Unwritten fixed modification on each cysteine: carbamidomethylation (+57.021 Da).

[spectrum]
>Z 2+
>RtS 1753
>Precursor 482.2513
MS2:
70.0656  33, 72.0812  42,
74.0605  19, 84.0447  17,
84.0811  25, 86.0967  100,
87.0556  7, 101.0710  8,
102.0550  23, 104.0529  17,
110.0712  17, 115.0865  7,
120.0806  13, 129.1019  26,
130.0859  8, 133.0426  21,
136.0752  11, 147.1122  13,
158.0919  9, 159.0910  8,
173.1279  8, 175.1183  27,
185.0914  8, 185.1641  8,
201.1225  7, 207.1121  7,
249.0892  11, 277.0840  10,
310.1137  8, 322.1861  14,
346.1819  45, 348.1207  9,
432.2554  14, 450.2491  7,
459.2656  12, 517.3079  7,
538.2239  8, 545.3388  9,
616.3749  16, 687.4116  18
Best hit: M[+15.9949]EAALSAVR (99%)
Formula: C39H70N12O14S; Precursor mass error: +2.6 ppm; Bond coverage: 5 of 8; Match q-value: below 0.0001; Protein: Gelsolin (GSN, A0A671U3D8); Residues whose order the peaks leave open: M1-E2, S6-V8
Peak assignments:
y1: 175.1183
y4: 432.2554
y5: 545.3388
y6: 616.3749
y7: 687.4116
b2: 277.0840
b3: 348.1207
y1-NH3: 158.0919
a2: 249.0892
p-CH4SO²⁺: 450.2491
internal-LS-CO: 173.1279
internal-LS: 201.1225
imm(V): 72.0812
imm(E-H2O): 84.0447
imm(L/I): 86.0967
imm(E): 102.0550
imm(M): 104.0529

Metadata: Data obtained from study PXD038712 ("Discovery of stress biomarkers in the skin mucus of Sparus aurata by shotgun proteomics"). Species sampled: Sparus aurata. Conditions of this sample: material: skin mucus; treatment: hypoxia. Proteolysis: trypsin. MS instrument: Q Exactive.